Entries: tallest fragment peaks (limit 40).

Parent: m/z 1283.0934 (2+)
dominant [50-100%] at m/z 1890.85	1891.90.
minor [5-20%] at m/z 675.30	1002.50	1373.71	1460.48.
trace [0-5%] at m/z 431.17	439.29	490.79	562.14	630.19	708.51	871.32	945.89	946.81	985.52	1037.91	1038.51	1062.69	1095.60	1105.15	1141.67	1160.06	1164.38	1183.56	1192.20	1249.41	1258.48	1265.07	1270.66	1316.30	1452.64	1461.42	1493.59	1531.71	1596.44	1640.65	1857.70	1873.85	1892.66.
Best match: MDMIAIPDFASGAMENYGLVTYR - 0.99
Intensity explained: 80% | Bonds covered: 12 of 22 | Protein match: Aminopeptidase M1-A (Os02g0218200, Q6Z6L4) | Residues: 267-289
Annotated peaks: 439.29: y3 | 562.14: b5 | 675.30: b6 | 708.51: y6 | 871.32: y7 | 945.89: y17^2+ | 985.52: y8 | 1002.50: y18^2+ | 1037.91: y19^2+ | 1160.06: y21^2+ | 1249.41: b12 | 1373.71: y12 | 1460.48: y13 | 1461.42: y13 iso1 | 1531.71: y14 | 1857.70: b17 | 1873.85: y17-17 | 1890.85: y17 | 1891.90: y17 iso1

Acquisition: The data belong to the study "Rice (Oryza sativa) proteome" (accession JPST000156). Sample species: Oryza sativa. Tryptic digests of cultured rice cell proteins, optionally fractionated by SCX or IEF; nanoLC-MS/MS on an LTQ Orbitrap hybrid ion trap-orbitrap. Conditions of this sample: material: undifferentiated cultured cells; extract: tryptic digest. The digestion used trypsin. Data were collected on LTQ Orbitrap. Expect fragment mass errors of up to 0.5 m/z.